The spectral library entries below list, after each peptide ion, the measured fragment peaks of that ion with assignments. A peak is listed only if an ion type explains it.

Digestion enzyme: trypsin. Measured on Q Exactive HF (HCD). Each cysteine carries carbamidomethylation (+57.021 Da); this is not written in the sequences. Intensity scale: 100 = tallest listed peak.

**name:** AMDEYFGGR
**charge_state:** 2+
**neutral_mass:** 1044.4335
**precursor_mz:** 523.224
m/z;intensité;attribution
102.06;3.6;imm. E
104.05;14.4;imm. M
112.09;3.6;imm. R-NH3
120.08;17.3;imm. F
136.08;14.7;imm. Y
158.09;6.9;y1-NH3
175.09;100.0;a2
175.12;11.4;y1
203.08;26.6;b2
217.08;8.1;int(DE-CO)
218.62;2.6;y4^2
219.08;3.3;int(MD-CO)
232.14;3.0;y2
245.08;23.6;int(DE)
247.07;13.4;int(MD)
272.14;7.6;y3-NH3
289.16;24.6;y3
318.11;13.8;b3
376.12;3.2;int(MDE)
408.14;9.0;int(DEY)
419.21;6.9;y4-NH3
436.23;36.6;y4
582.27;3.4;y5-NH3
599.29;41.6;y5
710.33;6.3;y6-H2O
728.34;32.5;y6
825.35;5.0;y7-H2O
826.34;2.8;y7-NH3
843.36;93.5;y7
974.41;3.9;y8
Match confidence: 0.99